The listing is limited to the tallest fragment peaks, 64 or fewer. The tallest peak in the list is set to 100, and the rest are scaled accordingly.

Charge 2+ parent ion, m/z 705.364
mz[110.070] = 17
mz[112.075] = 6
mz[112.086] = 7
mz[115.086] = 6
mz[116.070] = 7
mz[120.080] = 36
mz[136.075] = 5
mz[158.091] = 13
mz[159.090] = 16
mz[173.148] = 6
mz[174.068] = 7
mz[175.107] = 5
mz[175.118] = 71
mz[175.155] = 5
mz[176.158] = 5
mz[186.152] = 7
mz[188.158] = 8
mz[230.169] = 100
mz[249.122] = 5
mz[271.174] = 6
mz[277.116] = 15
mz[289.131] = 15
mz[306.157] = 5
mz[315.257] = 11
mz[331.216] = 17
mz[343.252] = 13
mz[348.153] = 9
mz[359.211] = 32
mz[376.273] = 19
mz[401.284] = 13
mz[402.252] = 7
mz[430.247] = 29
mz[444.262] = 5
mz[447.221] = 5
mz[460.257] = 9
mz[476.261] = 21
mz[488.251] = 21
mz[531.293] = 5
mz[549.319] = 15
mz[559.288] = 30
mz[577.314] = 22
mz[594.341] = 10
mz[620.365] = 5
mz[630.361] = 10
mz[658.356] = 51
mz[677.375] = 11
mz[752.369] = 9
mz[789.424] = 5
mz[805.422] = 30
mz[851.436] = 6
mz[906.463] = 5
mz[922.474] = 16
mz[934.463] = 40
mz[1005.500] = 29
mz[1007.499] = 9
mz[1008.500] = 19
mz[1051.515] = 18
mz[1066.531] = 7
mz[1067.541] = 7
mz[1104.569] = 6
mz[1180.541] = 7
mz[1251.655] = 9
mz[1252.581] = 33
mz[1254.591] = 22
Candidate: [TMT6plex]-EEAVFEAVMR
ID confidence: 0.99
Modifications: a TMT 6/10/11-plex tag on the N-terminus
Calculated mass: 1408.7223 Da
Bond coverage: 9 of 9
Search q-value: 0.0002
Neutral mass: 1408.713 Da
Assigned peaks:
| m/z | ion |
|---|---|
| 112.086 | imm. R-NH3 |
| 120.080 | imm. F |
| 158.091 | y1-NH3 |
| 175.118 | y1 |
| 230.169 | intact tag |
| 249.122 | int(FE-CO) |
| 277.116 | int(FE) |
| 289.131 | y2-NH3 |
| 306.157 | y2 |
| 331.216 | a1 |
| 348.153 | int(FEA) |
| 359.211 | b1 |
| 447.221 | int(EAVF) |
| 460.257 | a2 |
| 476.261 | y4 |
| 488.251 | b2 |
| 531.293 | a3 |
| 559.288 | b3 |
| 630.361 | a4 |
| 658.356 | b4 |
| 752.369 | y6 |
| 805.422 | b5 |
| 851.436 | y7 |
| 906.463 | a6 |
| 922.474 | y8 |
| 934.463 | b6 |
| 1005.500 | b7 |
| 1051.515 | y9 |
| 1104.569 | b8 |

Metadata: They suggest casein labelled with tandem mass tags (TMT) and measured in four runs, possibly as a method or standard test. Digested with trypsin. MS/MS fragmentation: HCD.